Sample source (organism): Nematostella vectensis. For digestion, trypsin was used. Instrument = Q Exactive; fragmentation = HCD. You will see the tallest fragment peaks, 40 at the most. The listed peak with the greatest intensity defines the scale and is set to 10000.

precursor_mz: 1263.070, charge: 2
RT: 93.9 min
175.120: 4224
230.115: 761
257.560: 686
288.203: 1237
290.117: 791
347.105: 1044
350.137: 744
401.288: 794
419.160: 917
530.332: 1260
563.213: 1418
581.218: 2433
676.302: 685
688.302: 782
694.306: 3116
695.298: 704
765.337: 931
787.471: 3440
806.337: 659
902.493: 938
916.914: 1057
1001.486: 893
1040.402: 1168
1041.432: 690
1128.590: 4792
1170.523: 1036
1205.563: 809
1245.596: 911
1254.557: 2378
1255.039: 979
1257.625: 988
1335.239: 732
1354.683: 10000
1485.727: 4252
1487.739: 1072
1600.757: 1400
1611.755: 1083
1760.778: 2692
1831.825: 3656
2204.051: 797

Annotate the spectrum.
175.120 = y1, 288.203 = y2, 347.105 = int. AC(+57.02)D, 350.137 = b3, 401.288 = y3, 419.160 = b4-H2O, 530.332 = y4, 563.213 = b6-H2O, 581.218 = b6, 676.302 = b7-H2O, 694.306 = b7, 765.337 = b8, 787.471 = y6, 902.493 = y7, 1001.486 = y17^2, 1040.402 = b10, 1128.590 = y9, 1205.563 = y21^2, 1254.557 = precursor-NH3^2, 1257.625 = y10, 1354.683 = y11, 1485.727 = y12, 1600.757 = y13, 1760.778 = y14, 1831.825 = y15

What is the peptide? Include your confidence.
1. DAYSSGIAC(+57.02)DMPEPEDKEELIR (0.99)